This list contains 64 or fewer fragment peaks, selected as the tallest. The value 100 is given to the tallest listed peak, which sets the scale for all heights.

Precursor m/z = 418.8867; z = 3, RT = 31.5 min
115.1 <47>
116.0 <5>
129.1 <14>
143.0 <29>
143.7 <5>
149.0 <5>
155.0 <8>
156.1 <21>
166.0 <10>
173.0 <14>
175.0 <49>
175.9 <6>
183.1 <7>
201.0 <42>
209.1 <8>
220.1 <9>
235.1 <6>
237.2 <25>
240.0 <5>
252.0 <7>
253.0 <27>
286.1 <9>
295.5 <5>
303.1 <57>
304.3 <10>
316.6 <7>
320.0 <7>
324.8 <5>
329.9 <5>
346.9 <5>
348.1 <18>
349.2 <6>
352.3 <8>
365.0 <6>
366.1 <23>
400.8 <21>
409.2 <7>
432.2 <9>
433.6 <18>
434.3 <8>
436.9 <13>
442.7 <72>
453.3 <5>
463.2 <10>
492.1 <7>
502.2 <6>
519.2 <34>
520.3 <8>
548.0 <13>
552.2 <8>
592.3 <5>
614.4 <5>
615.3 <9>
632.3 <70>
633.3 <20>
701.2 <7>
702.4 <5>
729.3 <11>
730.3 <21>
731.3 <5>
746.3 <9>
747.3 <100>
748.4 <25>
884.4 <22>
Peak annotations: a2 115.1, b2 143.0, y1 175.0, y2 303.1, y5^2 316.6, y3 432.2, y7-H2O^2 433.6, y7^2 442.7, y4 519.2, y4 isotope 520.3, y10^2 592.3, y5-NH3 615.3, y5 632.3, y5 isotope 633.3, y6-H2O 729.3, y6-NH3 730.3, y6-NH3 isotope 731.3, y6 747.3, y6 isotope 748.4, y7 884.4
Shortlist:
- AAEVHN(deam)LSEKR (0.99)
Formula: C52H87N17O19
Precursor error: +1.5 ppm
Explained intensity: 58%
Precursor neutral mass: 1253.638 Da
Residues the ladder does not order: E3-V4

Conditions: Material from Arabidopsis thaliana was analysed. Sample conditions: material: inflorescence. Proteolytic enzyme: trypsin. Spectra from Orbitrap Fusion, fragmentation method HCD. Fragment m/z values are accurate only to about 0.5.